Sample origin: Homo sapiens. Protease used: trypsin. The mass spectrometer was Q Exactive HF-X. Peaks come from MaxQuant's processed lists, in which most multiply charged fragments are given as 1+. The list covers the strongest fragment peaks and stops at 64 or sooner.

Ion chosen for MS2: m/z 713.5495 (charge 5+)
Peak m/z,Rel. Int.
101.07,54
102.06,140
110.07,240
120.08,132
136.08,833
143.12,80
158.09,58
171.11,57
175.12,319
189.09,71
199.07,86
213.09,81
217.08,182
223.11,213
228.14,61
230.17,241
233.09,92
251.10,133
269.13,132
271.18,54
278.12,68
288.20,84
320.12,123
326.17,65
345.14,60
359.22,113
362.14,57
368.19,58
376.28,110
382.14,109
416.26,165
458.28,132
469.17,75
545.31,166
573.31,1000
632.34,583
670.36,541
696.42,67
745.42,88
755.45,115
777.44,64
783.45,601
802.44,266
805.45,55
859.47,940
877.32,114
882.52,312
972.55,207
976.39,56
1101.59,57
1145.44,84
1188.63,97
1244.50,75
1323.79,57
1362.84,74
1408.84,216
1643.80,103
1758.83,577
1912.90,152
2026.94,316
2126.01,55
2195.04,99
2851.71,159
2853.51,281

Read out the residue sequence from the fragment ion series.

Precursor at m/z 713.5495 and 5+, hence neutral mass 3562.711 Da.

y series, read from the C-terminus, beginning at water plus a proton (19.018):
y1 175.12: +156.10 = R
y2 288.20: +113.08 = L/I
y3 416.26: +128.06 = Q
y4 545.31: +129.05 = E
y5 632.34: +87.03 = S
y6 745.42: +113.08 = L/I
y7 802.44: +57.02 = G
y8 859.47: +57.03 = G
y9 972.55: +113.08 = L/I
y10 1101.59: +129.04 = E
y11 1188.63: +87.04 = S
Gap between the last y ion and the whole peptide (MH+): 2375.09 = an open gap

In the b series, reading runs from the N-terminus and begins at a proton (1.007):
b1 359.22: +358.21 = E with the terminal +229.16
b2 458.28: +99.06 = V
b3 573.31: +115.03 = D
b4 670.36: +97.05 = P
b5 783.45: +113.09 = L/I
b6 882.52: +99.07 = V
b? 1643.80: +761.28 = an open gap
b? 1758.83: +115.03 = D
b? 1912.90: +154.07 = a gap, perhaps G + P
b? 2026.94: +114.04 = N
b? 2126.01: +99.07 = V

From b 2126.01, y 1188.63 and the neutral mass: 250.09 = a gap, perhaps S + Y

Together the steps give [TMT6plex]-EVDPLV<761.28>D<154.07>NV<250.09>SELGGLSEQLR, with each open stretch written as its mass. Mass does not tell L from I, so L stands for either.

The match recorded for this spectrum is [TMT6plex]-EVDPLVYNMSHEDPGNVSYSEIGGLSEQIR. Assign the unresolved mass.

- YNMSHE: calculated 761.280, observed 761.28
- PG: calculated 154.074, observed 154.07
- SY: calculated 250.095, observed 250.09
Peptide mass: 3562.709 Da (calculated).

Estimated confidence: 0.99
Annotated peaks: 175.12 -> y1+, 288.20 -> y2+, 416.26 -> y3+, 545.31 -> y4+, 632.34 -> y5+, 745.42 -> y6+, 802.44 -> y7+, 859.47 -> y8+, 972.55 -> y9+, 1101.59 -> y10+, 1188.63 -> y11+, 359.22 -> b1+, 458.28 -> b2+, 573.31 -> b3+, 670.36 -> b4+, 783.45 -> b5+, 882.52 -> b6+, 1643.80 -> b12+, 1758.83 -> b13+, 1912.90 -> b15+, 2026.94 -> b16+, 2126.01 -> b17+, 158.09 -> y1-NH3+, 271.18 -> y2-NH3+, 2195.04 -> b18-H2O+, 755.45 -> a5+, 143.12 -> IG-CO internal, 171.11 -> IG internal, 189.09 -> SE-CO internal, 199.07 -> SE-H2O internal, 213.09 -> DP internal, 217.08 -> SE internal, 223.11 -> SY-CO internal, 228.14 -> IGG internal, 233.09 -> SY-H2O internal, 251.10 -> SY internal, 269.13 -> PGN internal, 278.12 -> YN internal, 326.17 -> DPL internal, 345.14 -> SEQ internal, 368.19 -> PGNV internal, 382.14 -> HED internal, 469.17 -> SHED internal, 101.07 -> imm Q, 102.06 -> imm E, 110.07 -> imm H, 136.08 -> imm Y, 230.17 -> tag ion